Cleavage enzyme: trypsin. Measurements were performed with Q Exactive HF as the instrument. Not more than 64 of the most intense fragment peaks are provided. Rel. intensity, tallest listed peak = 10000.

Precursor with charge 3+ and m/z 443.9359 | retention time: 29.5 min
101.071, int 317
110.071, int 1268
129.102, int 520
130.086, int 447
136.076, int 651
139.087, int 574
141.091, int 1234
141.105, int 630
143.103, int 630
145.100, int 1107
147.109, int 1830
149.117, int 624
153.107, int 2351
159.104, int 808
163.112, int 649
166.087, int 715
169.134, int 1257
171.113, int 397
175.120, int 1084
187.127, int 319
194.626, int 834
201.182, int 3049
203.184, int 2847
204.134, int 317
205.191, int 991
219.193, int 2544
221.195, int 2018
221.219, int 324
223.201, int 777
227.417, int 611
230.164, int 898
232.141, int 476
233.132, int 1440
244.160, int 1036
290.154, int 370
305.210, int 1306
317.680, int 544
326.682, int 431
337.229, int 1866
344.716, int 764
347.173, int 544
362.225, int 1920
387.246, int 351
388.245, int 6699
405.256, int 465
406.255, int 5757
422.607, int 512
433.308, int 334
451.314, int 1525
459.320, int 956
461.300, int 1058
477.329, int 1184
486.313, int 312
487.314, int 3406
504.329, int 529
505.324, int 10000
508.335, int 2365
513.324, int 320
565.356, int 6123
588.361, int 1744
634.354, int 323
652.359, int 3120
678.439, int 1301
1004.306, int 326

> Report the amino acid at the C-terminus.
Lysine [K].

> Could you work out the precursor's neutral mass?
That works out to 1328.786 Da: (m/z − 1.00728) × 3.

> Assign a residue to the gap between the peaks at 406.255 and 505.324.
The residue mass of valine (V) is 99.068, which matches the gap of 99.069.

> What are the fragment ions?
ion	m/z
tag ion	305.21
b1	406.26
y1	451.31
a2	477.33
b2-H2O	487.31
b2	505.32
y2	508.34
y3	565.36
b3-CH4SO	588.36
b3-H2O	634.35
b3	652.36
y4	678.44

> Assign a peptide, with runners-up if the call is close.
(+304.21)-TVM(+15.99)IGGK(+304.21)
Confidence in the match: 0.99
Alternatives: nothing close